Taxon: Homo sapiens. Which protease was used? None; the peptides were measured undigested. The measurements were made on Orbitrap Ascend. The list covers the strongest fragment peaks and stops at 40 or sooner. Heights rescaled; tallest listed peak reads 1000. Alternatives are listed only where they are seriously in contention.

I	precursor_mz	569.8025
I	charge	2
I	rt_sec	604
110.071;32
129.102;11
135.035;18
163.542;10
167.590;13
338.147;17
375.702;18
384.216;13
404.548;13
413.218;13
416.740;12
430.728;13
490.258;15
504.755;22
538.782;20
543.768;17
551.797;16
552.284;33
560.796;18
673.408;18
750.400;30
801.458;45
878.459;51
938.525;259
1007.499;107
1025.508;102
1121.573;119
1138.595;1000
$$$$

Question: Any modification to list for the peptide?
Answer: No, there is none to report.

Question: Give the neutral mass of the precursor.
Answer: Applying (m/z − 1.00728) × 2 yields 1137.590 Da.

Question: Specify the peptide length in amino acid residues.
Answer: 9 residues in total.

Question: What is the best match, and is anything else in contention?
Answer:
  AEHQRKQEI (0.99)

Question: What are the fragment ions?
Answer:
immonium H: 110.071
b3: 338.147
b6²⁺: 375.702
b7-H2O²⁺: 430.728
p-H2O²⁺: 560.796
y5: 673.408
b6: 750.400
y6: 801.458
b7: 878.459
y7: 938.525
b8: 1007.499
p: 1138.595

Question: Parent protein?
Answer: Epidermal growth factor receptor kinase substrate 8 (EPS8, Q12929), residues 464 to 472.

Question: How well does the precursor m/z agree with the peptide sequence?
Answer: That is an error of +1.2 ppm, since the calculated m/z is 569.8018.